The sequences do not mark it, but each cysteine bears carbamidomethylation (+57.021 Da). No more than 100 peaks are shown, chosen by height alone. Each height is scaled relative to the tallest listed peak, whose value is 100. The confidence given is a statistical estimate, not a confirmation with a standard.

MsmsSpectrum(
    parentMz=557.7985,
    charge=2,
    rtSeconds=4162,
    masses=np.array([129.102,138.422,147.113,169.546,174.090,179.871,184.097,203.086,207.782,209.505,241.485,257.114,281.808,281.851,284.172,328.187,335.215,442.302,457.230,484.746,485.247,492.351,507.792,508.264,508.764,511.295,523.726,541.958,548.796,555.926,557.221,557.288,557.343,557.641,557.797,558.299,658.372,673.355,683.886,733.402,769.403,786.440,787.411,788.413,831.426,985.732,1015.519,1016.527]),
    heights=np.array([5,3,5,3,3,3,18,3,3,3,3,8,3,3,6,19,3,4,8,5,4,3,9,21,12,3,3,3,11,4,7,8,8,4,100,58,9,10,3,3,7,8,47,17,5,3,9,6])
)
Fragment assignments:
  147.113 y1 +K
  284.172 y2 +H
  511.295 y4 +NL
  658.372 y5 +F
  787.411 y6 +E
  1015.519 y7 +K(+100.02)
  508.264 y7++
  328.187 b2 +VK(+100.02)
  457.230 b3 +E
  831.426 b6 +FNL
  484.746 b7++ +H
  129.102 y1-H2O
  769.403 y6-H2O
  548.796 parent-H2O++
  557.797 parent++
  485.247 b7++ isotope
  508.764 y7++ isotope
  558.299 parent++ isotope
  788.413 y6 isotope
  1016.527 y7 isotope
Possible sequences:
- VK(+100.02)EFNLHK (0.99)
Mods: succinylation on K2
Elemental formula: C51H79N13O15
Calculated monoisotopic mass: 1113.5819 Da
Mass error: +0.5 ppm
Bonds covered: 6 of 7
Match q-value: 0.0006
Species: Saccharomyces cerevisiae
Observed mass: 1113.582 Da

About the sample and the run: Organism: Saccharomyces cerevisiae. Experimental condition: material: mitochondria (mitoplasts); genotype: wild type; extract: anti-succinyllysine enrichment. Protease for the digest: trypsin. Measured on LTQ Orbitrap Elite (HCD).